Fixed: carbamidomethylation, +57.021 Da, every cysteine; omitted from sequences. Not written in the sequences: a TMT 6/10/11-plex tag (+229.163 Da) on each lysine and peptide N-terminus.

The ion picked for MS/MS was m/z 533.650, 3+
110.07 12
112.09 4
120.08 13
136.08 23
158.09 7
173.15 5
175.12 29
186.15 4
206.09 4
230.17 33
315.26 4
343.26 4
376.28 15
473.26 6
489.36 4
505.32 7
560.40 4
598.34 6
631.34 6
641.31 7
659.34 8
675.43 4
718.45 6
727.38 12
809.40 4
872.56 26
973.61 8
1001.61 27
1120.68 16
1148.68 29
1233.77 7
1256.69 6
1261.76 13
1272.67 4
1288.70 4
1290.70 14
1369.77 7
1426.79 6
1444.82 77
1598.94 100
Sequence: LKGDEFLYR [secure, 99%]
Mods: only the fixed ones; Chemical formula: C69[13C]8H121N15[15N]2O19; Intensity explained: 64%; Cleavages seen: 6 of 8; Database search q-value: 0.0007; Protein's organism: Cupriavidus necator; Precursor neutral mass: 1597.928 Da; Peptide ends: one end was not made by the enzyme
Marked peaks: 112.09 [imm(R-NH3)] | 120.08 [imm(F)] | 136.08 [imm(Y)] | 158.09 [y1-NH3] | 175.12 [y1] | 230.17 [cleaved tag] | 315.26 [a1] | 343.26 [b1] | 598.34 [y4] | 727.38 [y5] | 872.56 [b4] | 973.61 [a5] | 1001.61 [b5] | 1120.68 [a6] | 1148.68 [b6] | 1233.77 [a7] | 1256.69 [y8] | 1261.76 [b7] | 1598.94 [precursor]

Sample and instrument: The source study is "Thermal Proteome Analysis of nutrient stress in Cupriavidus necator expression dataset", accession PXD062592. The biological material was derived from Cupriavidus necator H16. Sample conditions: strain: H16; material: cells. Proteins were cut into peptides with trypsin. Note that the instrument was Q Exactive. Charge deconvolution was applied to those fragments whose charge was readable.